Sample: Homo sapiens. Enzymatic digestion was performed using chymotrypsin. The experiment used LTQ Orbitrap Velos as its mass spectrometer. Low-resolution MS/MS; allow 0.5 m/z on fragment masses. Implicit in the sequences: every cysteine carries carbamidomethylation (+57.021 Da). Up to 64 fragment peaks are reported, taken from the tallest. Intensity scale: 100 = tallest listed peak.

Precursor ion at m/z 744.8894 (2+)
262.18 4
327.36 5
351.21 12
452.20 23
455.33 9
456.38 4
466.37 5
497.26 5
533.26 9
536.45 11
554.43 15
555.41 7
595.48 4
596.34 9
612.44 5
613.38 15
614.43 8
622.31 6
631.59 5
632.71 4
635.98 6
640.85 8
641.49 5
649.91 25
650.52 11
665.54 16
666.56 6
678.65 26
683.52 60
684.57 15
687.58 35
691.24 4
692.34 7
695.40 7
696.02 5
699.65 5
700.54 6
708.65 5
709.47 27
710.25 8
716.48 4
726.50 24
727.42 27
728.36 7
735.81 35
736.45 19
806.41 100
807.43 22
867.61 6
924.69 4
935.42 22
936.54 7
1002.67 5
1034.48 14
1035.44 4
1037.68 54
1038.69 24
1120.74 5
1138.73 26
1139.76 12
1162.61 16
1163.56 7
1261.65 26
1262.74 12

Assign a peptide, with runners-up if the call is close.
1. VKVKVEPSGITCGD 0.99

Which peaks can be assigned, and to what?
[(351.21, "y3"), (452.20, "y4"), (622.31, "y6"), (709.47, "y7"), (806.41, "y8"), (935.42, "y9"), (1034.48, "y10"), (1162.61, "y11"), (1261.65, "y12"), (631.59, "y12^2+"), (695.40, "y13^2+"), (327.36, "b3"), (455.33, "b4"), (554.43, "b5"), (683.52, "b6"), (867.61, "b8"), (924.69, "b9"), (1037.68, "b10"), (1138.73, "b11"), (649.91, "b12^2+"), (678.65, "b13^2+"), (691.24, "y7-18"), (536.45, "b5-18"), (665.54, "b6-18"), (1120.74, "b11-18"), (735.81, "parent-18^2+"), (555.41, "b5 13C"), (684.57, "b6 13C"), (807.43, "y8 13C"), (936.54, "y9 13C"), (1035.44, "y10 13C"), (1038.69, "b10 13C"), (1139.76, "b11 13C"), (1163.56, "y11 13C"), (1262.74, "y12 13C")]

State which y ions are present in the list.
y3, y4, y6, y7, y8, y9, y10, y11, y12 and y13.

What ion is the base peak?
That peak, m/z 806.41, is y8: the last 8 residues (PSGITCGD), charge 1+.

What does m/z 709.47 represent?
What appears at m/z 709.47 is y7, namely the last 7 residues (SGITCGD), charge 1+.